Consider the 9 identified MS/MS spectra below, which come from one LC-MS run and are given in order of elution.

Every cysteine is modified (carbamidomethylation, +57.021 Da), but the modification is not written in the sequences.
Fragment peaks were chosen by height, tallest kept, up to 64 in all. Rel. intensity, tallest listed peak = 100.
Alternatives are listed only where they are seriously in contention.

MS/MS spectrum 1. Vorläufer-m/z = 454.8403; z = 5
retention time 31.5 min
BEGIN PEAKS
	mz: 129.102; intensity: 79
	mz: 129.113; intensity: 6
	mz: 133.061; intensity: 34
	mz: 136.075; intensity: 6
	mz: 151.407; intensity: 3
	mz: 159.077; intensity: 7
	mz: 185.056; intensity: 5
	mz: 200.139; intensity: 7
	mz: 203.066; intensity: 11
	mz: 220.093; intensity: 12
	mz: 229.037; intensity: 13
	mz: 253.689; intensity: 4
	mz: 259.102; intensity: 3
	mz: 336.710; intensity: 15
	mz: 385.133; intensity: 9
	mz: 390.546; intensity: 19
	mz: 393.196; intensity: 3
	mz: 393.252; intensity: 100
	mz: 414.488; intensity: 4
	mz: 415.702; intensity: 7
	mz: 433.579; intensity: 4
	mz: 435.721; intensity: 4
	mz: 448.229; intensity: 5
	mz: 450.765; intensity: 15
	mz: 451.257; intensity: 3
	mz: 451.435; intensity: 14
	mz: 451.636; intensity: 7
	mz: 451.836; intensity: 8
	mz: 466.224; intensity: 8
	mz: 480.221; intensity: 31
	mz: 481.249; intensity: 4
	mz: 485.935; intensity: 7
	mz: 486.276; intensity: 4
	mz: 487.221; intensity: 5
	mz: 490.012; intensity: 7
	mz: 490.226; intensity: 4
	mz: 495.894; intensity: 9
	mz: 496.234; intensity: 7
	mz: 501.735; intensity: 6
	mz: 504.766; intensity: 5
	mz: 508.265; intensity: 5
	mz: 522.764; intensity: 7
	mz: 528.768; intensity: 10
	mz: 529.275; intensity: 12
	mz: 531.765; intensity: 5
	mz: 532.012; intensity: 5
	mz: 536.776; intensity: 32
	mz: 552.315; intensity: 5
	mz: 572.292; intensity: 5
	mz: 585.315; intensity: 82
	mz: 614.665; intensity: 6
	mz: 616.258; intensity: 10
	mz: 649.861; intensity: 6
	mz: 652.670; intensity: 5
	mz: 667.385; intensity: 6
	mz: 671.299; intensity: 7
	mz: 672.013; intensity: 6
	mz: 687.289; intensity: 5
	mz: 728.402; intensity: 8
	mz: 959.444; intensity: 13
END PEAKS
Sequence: KEGDGEAKSAKPGDDVRERII
Estimated probability: 0.90
Modifications: none; From protein: Succinyl-CoA:3-ketoacid coenzyme A transferase 1, mitochondrial (OXCT1, P55809); Location: 286-306; Observed mass: 2269.165 Da; Order not fixed by the main ion series: K1-G3, D4-G5, S9-K11, P12-D14, V16-I21
Assigned peaks: {"129.113": "imm. R", "385.133": "int(PGDD)", "390.546": "y10+++", "393.252": "y6++", "450.765": "y7++", "451.435": "prec-NH3^5", "451.636": "prec-NH3^5 M+1", "451.836": "prec-NH3^5 M+2", "485.935": "y13+++", "487.221": "b5", "495.894": "b15+++", "552.315": "y15+++", "585.315": "y10++", "616.258": "b6", "652.670": "y18+++", "687.289": "b7", "728.402": "y13++"}

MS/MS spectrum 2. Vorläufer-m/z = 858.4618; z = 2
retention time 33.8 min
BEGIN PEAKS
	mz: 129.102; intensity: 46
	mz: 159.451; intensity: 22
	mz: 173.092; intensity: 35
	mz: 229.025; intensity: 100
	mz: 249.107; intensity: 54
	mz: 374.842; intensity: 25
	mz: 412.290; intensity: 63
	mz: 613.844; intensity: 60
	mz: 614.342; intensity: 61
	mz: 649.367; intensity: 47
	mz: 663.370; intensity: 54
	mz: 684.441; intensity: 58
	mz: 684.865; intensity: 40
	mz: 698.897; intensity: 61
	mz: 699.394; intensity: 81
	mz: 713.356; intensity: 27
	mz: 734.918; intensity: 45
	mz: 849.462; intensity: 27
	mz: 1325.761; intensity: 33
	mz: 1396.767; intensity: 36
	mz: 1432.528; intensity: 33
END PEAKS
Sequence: KALVSGKPAESSAVAATE
Estimated probability: 0.90
Modifications: none; From protein: NADH dehydrogenase [ubiquinone] 1 alpha subcomplex subunit 7 (NDUFA7, O95182); Location: 74-91; Observed mass: 1714.909 Da; Order not fixed by the main ion series: K1-V4, S5-K7, P8-A13, T17-E18
Assigned peaks: {"173.092": "int(AT)", "249.107": "y2", "412.290": "b4", "613.844": "b13++", "614.342": "b13++ M+1", "663.370": "b14++", "684.441": "b7", "698.897": "b15++", "699.394": "b15++ M+1", "849.462": "prec-H2O++", "1325.761": "b14", "1396.767": "b15"}

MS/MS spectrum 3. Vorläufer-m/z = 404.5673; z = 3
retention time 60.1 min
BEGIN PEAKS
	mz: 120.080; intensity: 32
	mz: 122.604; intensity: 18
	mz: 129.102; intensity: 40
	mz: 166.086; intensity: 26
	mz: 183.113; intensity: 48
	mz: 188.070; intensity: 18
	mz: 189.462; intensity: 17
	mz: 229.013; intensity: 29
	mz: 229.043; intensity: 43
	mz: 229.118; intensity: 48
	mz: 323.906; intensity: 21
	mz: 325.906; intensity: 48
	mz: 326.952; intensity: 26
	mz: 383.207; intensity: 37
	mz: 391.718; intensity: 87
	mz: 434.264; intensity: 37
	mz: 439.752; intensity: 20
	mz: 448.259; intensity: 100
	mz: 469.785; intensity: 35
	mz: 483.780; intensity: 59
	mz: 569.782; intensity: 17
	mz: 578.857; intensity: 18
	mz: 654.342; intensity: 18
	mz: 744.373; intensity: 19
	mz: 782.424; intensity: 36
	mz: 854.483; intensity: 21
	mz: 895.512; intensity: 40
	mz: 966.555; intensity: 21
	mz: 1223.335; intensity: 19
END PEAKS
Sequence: KWRPVDLAQV
Estimated probability: 0.90
Modifications: none; From protein: Neural cell adhesion molecule L1 (L1CAM, P32004); Location: 832-841; Observed mass: 1210.680 Da; Order not fixed by the main ion series: K1-D6, Q9-V10
Assigned peaks: {"229.118": "y2-NH3", "383.207": "b6-NH3++", "391.718": "b6++", "439.752": "b7-NH3++", "448.259": "b7++", "483.780": "b8++", "782.424": "b6", "895.512": "b7", "966.555": "b8"}

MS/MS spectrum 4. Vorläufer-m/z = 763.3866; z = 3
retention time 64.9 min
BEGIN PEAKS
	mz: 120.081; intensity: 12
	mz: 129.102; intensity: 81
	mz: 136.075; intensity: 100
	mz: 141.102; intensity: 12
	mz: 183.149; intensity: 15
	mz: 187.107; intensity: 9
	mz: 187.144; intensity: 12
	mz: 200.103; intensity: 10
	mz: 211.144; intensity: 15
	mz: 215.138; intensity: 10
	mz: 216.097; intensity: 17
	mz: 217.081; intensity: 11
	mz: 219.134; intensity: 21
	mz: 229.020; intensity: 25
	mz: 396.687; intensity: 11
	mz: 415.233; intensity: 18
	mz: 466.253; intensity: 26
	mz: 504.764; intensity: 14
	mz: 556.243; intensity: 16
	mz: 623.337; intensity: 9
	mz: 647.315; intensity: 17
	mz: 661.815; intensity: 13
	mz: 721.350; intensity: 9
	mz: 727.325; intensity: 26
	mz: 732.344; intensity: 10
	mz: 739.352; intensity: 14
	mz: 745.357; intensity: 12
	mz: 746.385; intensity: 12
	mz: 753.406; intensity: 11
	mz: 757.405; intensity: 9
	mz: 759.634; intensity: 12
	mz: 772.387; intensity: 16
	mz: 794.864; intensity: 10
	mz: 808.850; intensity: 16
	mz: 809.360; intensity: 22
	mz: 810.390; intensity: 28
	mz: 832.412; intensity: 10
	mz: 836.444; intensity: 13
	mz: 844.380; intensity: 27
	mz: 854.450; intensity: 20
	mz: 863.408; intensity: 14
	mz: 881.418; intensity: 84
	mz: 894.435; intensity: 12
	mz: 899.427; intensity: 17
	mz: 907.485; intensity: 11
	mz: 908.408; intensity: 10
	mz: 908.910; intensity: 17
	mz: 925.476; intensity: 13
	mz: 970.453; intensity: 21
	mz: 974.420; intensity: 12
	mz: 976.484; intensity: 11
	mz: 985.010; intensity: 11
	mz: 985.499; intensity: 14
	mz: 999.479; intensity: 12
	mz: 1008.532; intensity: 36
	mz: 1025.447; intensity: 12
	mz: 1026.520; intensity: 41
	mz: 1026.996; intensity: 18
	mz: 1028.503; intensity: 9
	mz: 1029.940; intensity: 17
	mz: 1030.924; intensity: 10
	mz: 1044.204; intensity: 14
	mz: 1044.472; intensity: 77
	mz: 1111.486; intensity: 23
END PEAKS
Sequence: KTFTCTAAYPESKTPLTATLS
Estimated probability: 0.90
Modifications: only the fixed ones; From protein: Immunoglobulin heavy constant alpha 1 (IGHA1, P01876); Location: 200-220; Observed mass: 2287.138 Da; Order not fixed by the main ion series: K1-T6, P10-A18, L20-S21
Assigned peaks: {"120.081": "imm. F", "136.075": "imm. Y", "219.134": "y2", "396.687": "b7-H2O++", "739.352": "b6", "810.390": "b7", "863.408": "b8-H2O", "881.418": "b8", "976.484": "b18-NH3++", "985.010": "b18++", "1026.520": "b19-H2O++", "1026.996": "b19-NH3++", "1044.472": "b9"}

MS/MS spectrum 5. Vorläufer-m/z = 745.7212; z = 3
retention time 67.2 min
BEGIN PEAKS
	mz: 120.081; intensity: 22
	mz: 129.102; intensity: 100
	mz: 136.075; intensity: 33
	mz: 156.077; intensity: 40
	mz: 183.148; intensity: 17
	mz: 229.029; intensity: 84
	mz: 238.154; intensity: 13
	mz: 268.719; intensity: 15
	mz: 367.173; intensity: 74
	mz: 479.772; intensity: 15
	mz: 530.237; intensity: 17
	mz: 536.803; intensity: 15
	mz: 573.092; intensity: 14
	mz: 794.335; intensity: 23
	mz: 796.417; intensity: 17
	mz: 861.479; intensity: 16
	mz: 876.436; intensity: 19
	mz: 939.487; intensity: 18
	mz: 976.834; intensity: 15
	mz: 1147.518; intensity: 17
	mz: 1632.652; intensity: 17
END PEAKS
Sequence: KTLGGEKFPLIEQTYYPNH
Estimated probability: 0.90
Modifications: none; From protein: Synapsin-2 (SYN2, Q92777); Location: 237-255; Observed mass: 2234.142 Da; Order not fixed by the main ion series: K1-F8, L10-Y15, P17-N18
Assigned peaks: {"120.081": "imm. F", "136.075": "imm. Y", "156.077": "y1", "367.173": "y3", "479.772": "b9++", "530.237": "y4", "861.479": "b8", "1147.518": "y9-NH3"}

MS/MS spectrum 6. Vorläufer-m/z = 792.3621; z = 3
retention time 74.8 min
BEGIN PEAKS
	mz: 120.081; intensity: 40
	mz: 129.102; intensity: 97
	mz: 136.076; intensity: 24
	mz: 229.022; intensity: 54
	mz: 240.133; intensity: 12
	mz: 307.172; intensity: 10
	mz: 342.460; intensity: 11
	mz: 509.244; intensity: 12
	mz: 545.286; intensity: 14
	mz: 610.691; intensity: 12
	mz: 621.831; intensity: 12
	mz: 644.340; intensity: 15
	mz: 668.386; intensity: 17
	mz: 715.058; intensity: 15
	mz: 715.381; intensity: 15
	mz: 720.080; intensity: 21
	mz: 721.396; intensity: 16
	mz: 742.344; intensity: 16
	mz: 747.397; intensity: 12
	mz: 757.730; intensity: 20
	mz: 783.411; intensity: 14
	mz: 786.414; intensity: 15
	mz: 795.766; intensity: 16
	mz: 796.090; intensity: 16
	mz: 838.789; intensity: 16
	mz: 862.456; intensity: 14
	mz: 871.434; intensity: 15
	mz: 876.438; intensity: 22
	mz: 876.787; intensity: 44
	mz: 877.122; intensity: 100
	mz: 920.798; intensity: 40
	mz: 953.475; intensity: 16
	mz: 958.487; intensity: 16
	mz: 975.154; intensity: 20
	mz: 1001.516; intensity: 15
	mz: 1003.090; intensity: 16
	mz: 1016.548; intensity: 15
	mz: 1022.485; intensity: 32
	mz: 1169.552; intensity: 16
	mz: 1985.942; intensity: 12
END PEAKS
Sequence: KM[+15.9949]EGNAEESTLFCFAVRGQAGG
Estimated probability: 0.90
Modifications: oxidation on M2; From protein: Clathrin heavy chain 1 (CLTC, Q00610); Location: 205-226; Observed mass: 2374.064 Da; Order not fixed by the main ion series: K1-L11, R17-G22
Assigned peaks: {"120.081": "imm. F", "545.286": "y6", "644.340": "y7", "715.381": "y8", "862.456": "y9", "1022.485": "y10", "1169.552": "y11"}

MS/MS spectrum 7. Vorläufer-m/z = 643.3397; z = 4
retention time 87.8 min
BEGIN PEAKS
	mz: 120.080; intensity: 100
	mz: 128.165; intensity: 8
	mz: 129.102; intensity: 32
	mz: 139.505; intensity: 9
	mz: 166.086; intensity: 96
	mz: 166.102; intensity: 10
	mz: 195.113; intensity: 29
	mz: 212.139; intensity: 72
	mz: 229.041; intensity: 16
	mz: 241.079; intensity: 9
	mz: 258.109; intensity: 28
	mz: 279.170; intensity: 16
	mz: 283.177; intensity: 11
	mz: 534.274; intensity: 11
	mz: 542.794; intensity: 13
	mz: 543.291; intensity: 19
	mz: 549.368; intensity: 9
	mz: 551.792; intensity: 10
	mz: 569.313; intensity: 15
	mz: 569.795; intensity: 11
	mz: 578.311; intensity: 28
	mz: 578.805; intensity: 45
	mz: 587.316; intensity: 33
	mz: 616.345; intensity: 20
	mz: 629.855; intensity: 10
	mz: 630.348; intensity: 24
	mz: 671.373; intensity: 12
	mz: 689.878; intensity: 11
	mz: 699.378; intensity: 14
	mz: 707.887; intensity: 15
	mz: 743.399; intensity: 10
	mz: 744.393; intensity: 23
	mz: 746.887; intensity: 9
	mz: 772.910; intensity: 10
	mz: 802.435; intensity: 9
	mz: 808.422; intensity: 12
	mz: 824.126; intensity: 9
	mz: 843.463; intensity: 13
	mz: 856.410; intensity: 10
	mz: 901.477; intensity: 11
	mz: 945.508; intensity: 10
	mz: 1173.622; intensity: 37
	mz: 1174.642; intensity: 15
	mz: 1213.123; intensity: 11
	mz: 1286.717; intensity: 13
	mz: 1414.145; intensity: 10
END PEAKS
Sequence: KRQLEESVDALSEELVQLRAQE
Estimated probability: 0.90
Modifications: none; From protein: Kinesin-1 heavy chain (KIF5B, P33176); Location: 657-678; Observed mass: 2569.330 Da; Order not fixed by the main ion series: K1-D9, L11-L15, L18-Q21
Assigned peaks: {"258.109": "y2-H2O", "534.274": "b9-H2O++", "543.291": "b9++", "569.795": "b10-H2O++", "578.805": "b10++", "616.345": "y5", "699.378": "y12-NH3++", "707.887": "y12++", "743.399": "y13++", "744.393": "y6", "808.422": "b21+++", "843.463": "y7", "1213.123": "y21-NH3++"}

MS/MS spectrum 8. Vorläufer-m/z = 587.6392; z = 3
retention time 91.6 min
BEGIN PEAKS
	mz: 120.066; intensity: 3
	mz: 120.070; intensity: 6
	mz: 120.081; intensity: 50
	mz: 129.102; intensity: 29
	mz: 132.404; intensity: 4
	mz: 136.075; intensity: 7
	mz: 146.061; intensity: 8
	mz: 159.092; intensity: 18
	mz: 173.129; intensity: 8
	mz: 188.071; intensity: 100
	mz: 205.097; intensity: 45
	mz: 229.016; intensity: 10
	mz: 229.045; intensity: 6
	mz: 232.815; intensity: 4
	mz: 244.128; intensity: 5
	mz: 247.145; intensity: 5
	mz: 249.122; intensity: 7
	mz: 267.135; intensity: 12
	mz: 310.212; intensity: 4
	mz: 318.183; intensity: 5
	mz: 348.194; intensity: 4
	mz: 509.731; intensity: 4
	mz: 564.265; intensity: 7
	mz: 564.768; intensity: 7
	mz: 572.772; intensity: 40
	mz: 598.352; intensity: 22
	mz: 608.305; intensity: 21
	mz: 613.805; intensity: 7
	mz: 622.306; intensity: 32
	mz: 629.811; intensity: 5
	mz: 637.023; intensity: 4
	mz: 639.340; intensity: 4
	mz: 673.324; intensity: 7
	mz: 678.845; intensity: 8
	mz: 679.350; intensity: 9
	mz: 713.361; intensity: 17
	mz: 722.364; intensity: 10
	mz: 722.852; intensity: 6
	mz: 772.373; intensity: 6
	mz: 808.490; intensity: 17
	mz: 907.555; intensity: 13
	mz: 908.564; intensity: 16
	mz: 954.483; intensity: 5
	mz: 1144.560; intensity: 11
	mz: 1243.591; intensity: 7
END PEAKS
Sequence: KDEVAARMNEVISLW
Estimated probability: 0.90
Modifications: none; From protein: Spectrin alpha chain, non-erythrocytic 1 (SPTAN1, Q13813); Location: 646-660; Observed mass: 1759.896 Da; Order not fixed by the main ion series: K1-D2, E3-E10
Assigned peaks: {"159.092": "imm. W", "205.097": "y1", "244.128": "b2", "318.183": "y2", "564.265": "b10-NH3++", "564.768": "b10-NH3++ M+1", "572.772": "b10++", "622.306": "b11++", "678.845": "b12++", "679.350": "b12++ M+1", "713.361": "b13-H2O++", "722.364": "b13++", "1243.591": "b11"}

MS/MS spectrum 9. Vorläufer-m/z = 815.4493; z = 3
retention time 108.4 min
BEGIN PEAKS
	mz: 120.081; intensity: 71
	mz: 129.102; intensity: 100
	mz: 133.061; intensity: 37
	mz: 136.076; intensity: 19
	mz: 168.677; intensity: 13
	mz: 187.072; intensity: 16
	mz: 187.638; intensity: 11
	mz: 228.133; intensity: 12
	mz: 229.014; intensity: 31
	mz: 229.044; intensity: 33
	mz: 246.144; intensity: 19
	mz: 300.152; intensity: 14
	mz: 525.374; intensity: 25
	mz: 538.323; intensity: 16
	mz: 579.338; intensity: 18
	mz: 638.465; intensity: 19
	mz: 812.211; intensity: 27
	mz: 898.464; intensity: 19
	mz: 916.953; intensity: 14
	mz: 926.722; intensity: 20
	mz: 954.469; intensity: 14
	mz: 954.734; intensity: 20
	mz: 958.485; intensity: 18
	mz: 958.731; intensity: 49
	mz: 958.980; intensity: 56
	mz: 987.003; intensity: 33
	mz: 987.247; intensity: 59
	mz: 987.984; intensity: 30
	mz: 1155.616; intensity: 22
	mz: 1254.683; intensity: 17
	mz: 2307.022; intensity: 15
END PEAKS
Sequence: KLIAVIGDEDTVTGFLLGGIGELN
Estimated probability: 0.90
Modifications: none; From protein: V-type proton ATPase subunit F (ATP6V1F, Q16864); Location: 6-29; Observed mass: 2443.326 Da; Order not fixed by the main ion series: K1-V5, G7-T11, T13-E22
Assigned peaks: {"120.081": "imm. F", "133.061": "y1", "228.133": "y2-H2O", "246.144": "y2", "525.374": "b5", "638.465": "b6", "1155.616": "b11", "1254.683": "b12"}

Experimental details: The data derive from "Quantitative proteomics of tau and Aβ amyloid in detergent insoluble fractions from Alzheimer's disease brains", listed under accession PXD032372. The biological material was derived from Homo sapiens. Sample details: material: frontal cortex; clinical group: Alzheimer's disease. Digestion of the proteins employed Lys-N. Run on Orbitrap Eclipse, fragmented with HCD.